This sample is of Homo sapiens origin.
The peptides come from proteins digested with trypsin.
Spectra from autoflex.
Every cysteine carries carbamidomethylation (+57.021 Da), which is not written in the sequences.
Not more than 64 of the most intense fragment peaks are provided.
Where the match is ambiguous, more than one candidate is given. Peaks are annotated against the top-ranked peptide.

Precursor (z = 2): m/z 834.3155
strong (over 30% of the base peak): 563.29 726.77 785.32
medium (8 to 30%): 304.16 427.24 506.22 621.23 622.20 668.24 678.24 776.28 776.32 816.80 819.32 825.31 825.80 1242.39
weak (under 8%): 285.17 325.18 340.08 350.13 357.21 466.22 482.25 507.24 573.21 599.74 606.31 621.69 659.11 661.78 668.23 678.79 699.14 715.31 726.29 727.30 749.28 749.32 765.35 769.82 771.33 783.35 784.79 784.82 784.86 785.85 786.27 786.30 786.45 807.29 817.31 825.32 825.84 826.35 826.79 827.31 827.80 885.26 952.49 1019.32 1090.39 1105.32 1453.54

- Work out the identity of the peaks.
  785.32	precursor-98^2
726.77	y12^2
563.29	b5
825.80	precursor-17^2
825.31	precursor-18^2
1242.39	y10
506.22	y4
678.24	y11^2
304.16	y2
765.35	b7
325.18	NPL internal
885.26	y7-18
1105.32	y9
621.69	y10^2

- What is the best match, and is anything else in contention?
  TNPLHSDDS[+79.9663]DSDER [0.85] / TNPLHS[+79.9663]DDSDSDER [0.10]
Same sequence; the site is what is uncertain.

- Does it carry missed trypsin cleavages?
  No, none.

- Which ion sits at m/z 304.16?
  The signal at m/z 304.16 corresponds to y2, namely the last 2 residues (ER), charge 1+.

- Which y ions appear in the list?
  y2, y4, y9, y10, y11 and y12.